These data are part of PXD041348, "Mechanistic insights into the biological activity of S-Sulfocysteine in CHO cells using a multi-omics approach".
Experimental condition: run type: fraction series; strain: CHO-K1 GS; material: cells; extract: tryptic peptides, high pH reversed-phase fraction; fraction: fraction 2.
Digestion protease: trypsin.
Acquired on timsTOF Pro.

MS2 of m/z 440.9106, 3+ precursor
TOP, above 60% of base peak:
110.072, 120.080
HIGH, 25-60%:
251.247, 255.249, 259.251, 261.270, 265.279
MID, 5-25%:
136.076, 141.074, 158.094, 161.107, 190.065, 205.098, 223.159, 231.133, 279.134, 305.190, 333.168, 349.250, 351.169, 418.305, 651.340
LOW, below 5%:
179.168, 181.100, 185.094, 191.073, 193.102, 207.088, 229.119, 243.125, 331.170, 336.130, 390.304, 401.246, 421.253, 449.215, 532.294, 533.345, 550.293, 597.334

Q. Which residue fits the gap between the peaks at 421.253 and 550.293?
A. Gap: 129.040 | Match: glutamate (E) | Residue mass: 129.043

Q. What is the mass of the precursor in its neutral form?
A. Computed: 1319.710 Da. Method: (m/z − 1.00728) × 3.

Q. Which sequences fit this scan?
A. (tmtpro)-LDHTEVFR (95%)

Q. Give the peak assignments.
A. {"421.253": "y3 +VFR", "550.293": "y4 +E", "651.340": "y5 +T", "418.305": "b1 +(tmtpro)-L", "158.094": "y1-NH3", "532.294": "y4-H2O", "390.304": "a1", "110.072": "Imm-H", "120.080": "Imm-F"}

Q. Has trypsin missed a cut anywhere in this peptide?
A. No missed cleavages.

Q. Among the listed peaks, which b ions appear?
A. b1.